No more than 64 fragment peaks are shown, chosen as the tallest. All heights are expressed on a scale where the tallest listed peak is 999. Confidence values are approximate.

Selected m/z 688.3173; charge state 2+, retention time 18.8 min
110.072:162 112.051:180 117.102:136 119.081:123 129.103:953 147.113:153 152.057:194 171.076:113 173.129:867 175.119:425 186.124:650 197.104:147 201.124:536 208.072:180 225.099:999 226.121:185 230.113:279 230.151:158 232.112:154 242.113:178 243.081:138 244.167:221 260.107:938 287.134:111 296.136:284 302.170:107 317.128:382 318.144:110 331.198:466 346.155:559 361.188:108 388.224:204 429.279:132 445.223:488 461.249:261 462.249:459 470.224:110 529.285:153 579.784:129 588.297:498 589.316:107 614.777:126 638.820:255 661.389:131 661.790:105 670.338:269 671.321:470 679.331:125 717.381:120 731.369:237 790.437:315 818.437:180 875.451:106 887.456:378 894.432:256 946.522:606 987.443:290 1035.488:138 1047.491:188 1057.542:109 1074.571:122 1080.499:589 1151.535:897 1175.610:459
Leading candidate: SHAGEYGGEALER
Reliability: very likely, 85%
Lower-ranked matches: none in contention
Chemical formula: C57H86N18O22; Mass error: +2.6 ppm; Intensity explained: 21%; Cleavages seen: 5 of 12; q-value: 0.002; Protein match: Hemoglobin subunit alpha (HBA, P68235); Protein positions: 20-32; Observed mass: 1374.620 Da; Cleavage: one end was not made by the enzyme
Fragment annotation: 110.072 imm. H | 175.119 y1 | 197.104 a2 | 225.099 b2 | 287.134 y2-NH3 | 296.136 b3 | 731.369 y7 | 894.432 y8 | 1080.499 y10 | 1151.535 y11

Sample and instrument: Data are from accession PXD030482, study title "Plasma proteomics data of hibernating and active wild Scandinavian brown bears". Derived from Ursus arctos arctos. Recorded for this sample: material: blood plasma (EDTA); extract: 50K MWCO filter permeate. The protease here was trypsin. Fragment spectra were generated by HCD and measured on Q Exactive HF.